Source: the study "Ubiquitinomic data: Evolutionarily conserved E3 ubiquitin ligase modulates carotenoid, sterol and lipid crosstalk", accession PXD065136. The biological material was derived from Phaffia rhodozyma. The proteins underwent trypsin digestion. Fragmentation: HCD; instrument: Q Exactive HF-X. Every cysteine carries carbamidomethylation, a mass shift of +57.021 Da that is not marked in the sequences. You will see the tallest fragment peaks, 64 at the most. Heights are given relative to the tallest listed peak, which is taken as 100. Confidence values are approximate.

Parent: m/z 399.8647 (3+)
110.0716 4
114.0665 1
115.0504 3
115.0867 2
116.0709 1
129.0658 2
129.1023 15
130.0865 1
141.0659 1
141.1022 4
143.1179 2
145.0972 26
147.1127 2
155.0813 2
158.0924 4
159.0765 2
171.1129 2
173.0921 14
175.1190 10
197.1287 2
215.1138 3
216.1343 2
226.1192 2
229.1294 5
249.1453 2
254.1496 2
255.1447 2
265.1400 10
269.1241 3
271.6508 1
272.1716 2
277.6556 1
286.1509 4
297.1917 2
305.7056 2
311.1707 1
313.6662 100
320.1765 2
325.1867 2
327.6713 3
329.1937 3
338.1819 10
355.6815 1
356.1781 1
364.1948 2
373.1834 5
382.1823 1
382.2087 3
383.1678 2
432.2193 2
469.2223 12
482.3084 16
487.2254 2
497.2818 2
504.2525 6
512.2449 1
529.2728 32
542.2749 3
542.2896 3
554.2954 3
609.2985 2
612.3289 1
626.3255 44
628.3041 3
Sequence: RTDNK(+114.04)MYR (confidence 0.90)
Modified residues: a diglycine remnant of ubiquitin on K5 | Chemical formula: C48H80N18O16S | Precursor error: +0.2 ppm | Share of listed intensity explained: 11% | Backbone bonds with an ion: 5 of 7 | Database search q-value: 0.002 | Protein match: DNA-directed RNA polymerase subunit beta (A0A0F7SEW2) | Location: 745-752 | Protein's organism: Phaffia rhodozyma | Neutral mass: 1196.572 Da | Order not shown by the fragments: R1-D3
Assigned peaks: [(175.1190, "y1 +R"), (338.1819, "y2 +Y"), (469.2223, "y3 +M"), (373.1834, "b3 +RTD"), (487.2254, "b4 +N"), (158.0924, "y1-NH3")]